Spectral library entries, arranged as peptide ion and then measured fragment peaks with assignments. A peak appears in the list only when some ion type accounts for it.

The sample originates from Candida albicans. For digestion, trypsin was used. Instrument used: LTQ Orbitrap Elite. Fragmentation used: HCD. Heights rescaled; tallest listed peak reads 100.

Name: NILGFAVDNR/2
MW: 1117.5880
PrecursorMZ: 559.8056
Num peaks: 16
112.088 3 immonium R-NH3
120.082 44 immonium F
158.093 3 y1-NH3
175.120 20 y1
200.141 100 a2
228.136 32 b2
272.137 4 y2-NH3
289.163 32 y2
341.221 5 b3
387.164 3 y3-NH3
404.190 4 y3
503.261 5 y4
574.298 11 y5
721.367 7 y6
778.389 37 y7
891.473 40 y8
How sure: 99%

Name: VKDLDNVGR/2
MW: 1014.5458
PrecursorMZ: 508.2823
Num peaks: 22
101.108 3 immonium K
112.088 4 immonium R-NH3
158.093 5 y1-NH3
175.120 19 y1
211.145 4 b2-NH3
215.115 2 y2-NH3
228.172 9 b2
232.141 5 y2
325.187 2 b3-H2O
331.210 3 y3
343.200 7 b3
357.216 2 int. KDL
428.230 3 y4-NH3
445.255 29 y4
450.237 9 y8-NH3 2+
458.190 3 int. DLDN
458.749 31 y8 2+
560.282 19 y5
673.366 34 y6
771.362 3 y7-NH3
788.394 100 y7
916.493 9 y8
How sure: 99%

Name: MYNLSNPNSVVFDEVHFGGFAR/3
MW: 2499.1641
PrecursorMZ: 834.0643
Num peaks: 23
104.054 16 immonium M
110.072 11 immonium H
120.082 31 immonium F
136.077 100 immonium Y
175.120 13 y1
262.120 8 int. FGG
267.118 23 a2
281.127 6 int. SNP-H2O
295.113 12 b2
299.138 12 int. SNP
398.204 5 int. PNSV
409.157 21 b3
507.273 8 y5
654.339 9 y6
690.839 3 y12 2+
691.339 4 y12 2+ 13C
791.401 12 y7
889.443 12 y16 2+
1001.509 3 y9-H2O
1019.517 10 y9
1281.609 15 y11
1380.680 14 y12
1479.761 4 y13
How sure: 99%

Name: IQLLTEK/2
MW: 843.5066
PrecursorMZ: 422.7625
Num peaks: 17
101.072 14 immonium Q
102.056 21 immonium E
129.103 86 y1-H2O
130.087 59 y1-NH3
147.114 100 y1
214.156 19 a2
224.140 11 b2-H2O
225.124 27 b2-NH3
242.151 56 b2
258.146 33 y2-H2O
276.157 29 y2
355.238 13 b3
377.205 73 y3
490.290 47 y4
603.375 70 y5
714.411 47 y6-NH3
731.436 26 y6
How sure: 99%

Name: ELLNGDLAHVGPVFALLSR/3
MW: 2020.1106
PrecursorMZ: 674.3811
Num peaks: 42
102.056 24 a1
110.072 54 immonium H
120.082 83 immonium F
157.135 11 int. LA-CO
172.072 9 int. NG
175.120 19 y1
183.115 12 int. LS-H2O
185.130 9 int. LA
197.130 27 int. PV
199.182 16 int. LL-CO
201.125 10 int. LS
209.106 12 int. AH
209.140 8 int. HV-CO
215.141 100 a2
219.152 9 int. VF-CO
225.125 14 b2-H2O
227.177 7 int. LL
228.136 11 int. LN
229.120 6 int. DL
237.137 10 int. HV
243.136 37 b2
247.146 8 int. VF
262.153 10 y2
286.142 7 int. GDL
287.100 7 int. NGD
322.191 9 int. LAH
375.238 10 y3
400.185 8 int. LNGD
470.262 6 b4
488.327 9 y4
559.361 12 y5
598.357 21 y11 2+
633.873 6 y12 2+
706.436 13 y6
776.439 6 y15 2+
833.458 19 y16 2+
890.011 9 y17 2+
890.506 12 y17 2+ 13C
902.554 21 y8
959.575 81 y9
1058.648 33 y10
1195.707 15 y11
How sure: 99%